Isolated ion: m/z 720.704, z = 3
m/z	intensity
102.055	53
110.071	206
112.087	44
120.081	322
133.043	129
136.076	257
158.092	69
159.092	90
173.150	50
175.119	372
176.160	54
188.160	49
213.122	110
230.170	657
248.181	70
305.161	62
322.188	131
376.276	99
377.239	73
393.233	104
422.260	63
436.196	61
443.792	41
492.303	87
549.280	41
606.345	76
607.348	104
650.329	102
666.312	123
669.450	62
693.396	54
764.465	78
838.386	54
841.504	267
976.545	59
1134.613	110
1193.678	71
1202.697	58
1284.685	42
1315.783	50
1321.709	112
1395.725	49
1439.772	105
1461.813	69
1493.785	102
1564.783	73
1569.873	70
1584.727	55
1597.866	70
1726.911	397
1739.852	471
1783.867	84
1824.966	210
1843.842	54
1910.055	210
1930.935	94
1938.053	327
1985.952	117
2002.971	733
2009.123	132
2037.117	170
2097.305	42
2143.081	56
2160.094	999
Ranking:
- [TMT6plex]-FC[Carbamidomethyl]EVAK[TMT6plex]ENGMDVFR (confidence 99%)
Formula: C89[13C]8H152N22[15N]2O27S2
Calculated mass: 2159.0909 Da
Backbone bonds with an ion: 9 of 13
Protein: Pyruvate carboxylase, mitochondrial (PC, P11498)
Position in protein: 662-675
Species: Homo sapiens
Order not shown by the fragments: C2-E3, A5-K6, N8-G9, M10-D11
Fragment matches:
E immonium 102.055
R-NH3 immonium 112.087
F immonium 120.081
C(cam) immonium 133.043
y1-NH3+ 158.092
y1+ 175.119
intact tag 230.170
y2-NH3+ 305.161
y2+ 322.188
b1+ 377.239
b3+ 666.312
y7+ 838.386
b6+ 1193.678
y10+ 1395.725
b9+ 1493.785
b11+ 1739.852
y13+ 1783.867
p+ 2160.094

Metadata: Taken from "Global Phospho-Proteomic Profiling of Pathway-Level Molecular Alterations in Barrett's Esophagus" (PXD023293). Sample species: Homo sapiens. Recorded for this sample: material: esophageal biopsy; multiplexed: Barrett's esophagus, paired adjacent normal and non-Barrett's control biopsies. Digestion was done with trypsin. The spectra were recorded on Q Exactive HF-X. Processing: isotope clusters collapsed and converted to charge 1; other peaks left as measured.